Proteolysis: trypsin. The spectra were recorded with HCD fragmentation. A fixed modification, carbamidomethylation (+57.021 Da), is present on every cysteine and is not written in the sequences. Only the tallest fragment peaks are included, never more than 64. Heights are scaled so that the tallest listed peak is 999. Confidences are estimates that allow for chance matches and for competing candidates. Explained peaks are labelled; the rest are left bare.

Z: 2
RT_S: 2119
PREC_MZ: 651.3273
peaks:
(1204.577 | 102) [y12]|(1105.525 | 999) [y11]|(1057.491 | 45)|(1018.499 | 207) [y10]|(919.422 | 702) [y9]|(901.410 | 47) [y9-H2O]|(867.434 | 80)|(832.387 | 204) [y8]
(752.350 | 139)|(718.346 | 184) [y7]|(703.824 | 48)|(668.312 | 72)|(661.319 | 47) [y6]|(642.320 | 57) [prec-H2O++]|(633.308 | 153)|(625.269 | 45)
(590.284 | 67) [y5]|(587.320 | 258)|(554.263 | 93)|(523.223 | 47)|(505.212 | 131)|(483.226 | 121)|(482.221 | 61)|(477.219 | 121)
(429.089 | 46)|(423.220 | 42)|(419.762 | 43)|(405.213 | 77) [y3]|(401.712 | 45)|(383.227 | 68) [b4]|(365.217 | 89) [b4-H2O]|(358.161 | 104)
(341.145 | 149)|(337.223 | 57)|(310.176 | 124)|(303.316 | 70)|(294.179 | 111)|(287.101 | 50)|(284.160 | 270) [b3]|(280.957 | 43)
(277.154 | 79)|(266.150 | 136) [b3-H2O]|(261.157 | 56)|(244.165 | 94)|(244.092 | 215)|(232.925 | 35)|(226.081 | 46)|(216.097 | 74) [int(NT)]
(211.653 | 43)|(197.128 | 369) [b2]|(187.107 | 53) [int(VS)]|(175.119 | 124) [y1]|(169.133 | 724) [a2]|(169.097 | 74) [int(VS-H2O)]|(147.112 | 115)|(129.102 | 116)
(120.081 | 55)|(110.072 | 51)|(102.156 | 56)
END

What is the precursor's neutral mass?
1300.640 Da, i.e. (m/z − 1.00728) × 2.

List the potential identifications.
PVSVSNGAANTER - almost certain, 99%

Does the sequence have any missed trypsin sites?
It has none.

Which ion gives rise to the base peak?
m/z 1105.525: y11, the last 11 residues (SVSNGAANTER), charge 1+.